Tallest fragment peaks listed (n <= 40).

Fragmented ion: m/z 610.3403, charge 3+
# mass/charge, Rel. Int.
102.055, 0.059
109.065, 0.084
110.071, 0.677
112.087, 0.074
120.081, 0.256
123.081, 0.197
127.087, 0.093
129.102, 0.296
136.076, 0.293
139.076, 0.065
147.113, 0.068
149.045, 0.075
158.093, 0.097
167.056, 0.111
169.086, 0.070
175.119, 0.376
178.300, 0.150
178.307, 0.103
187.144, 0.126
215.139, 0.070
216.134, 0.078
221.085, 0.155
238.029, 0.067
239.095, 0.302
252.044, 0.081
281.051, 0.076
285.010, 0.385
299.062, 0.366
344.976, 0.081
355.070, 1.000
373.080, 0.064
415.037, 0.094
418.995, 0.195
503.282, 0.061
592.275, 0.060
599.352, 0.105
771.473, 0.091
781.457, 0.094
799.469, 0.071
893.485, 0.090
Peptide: TLLRDVTHGTFSVNLR (85%); none of these (15%)
Theoretical neutral mass: 1827.9955 Da | Precursor mass error: +1.9 ppm | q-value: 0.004 | From protein: Hemocytin (O3P69_017069, A0AAW0TU39) | Position in protein: 735-750 | Residues the ladder does not order: T1-L2, L3-D5, V6-T7, G9-L15
Identified fragments: 110.07 (H immonium) | 112.09 (R-NH3 immonium) | 120.08 (F immonium) | 158.09 (y1-NH3) | 175.12 (y1) | 187.14 (a2) | 215.14 (b2) | 599.35 (b5) | 771.47 (a7) | 781.46 (b7-H2O) | 799.47 (b7) | 893.49 (y8)

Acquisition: Sample organism: Scylla paramamosain. Digestion of the proteins employed trypsin. MS/MS on Orbitrap Fusion Lumos, fragmentation by HCD.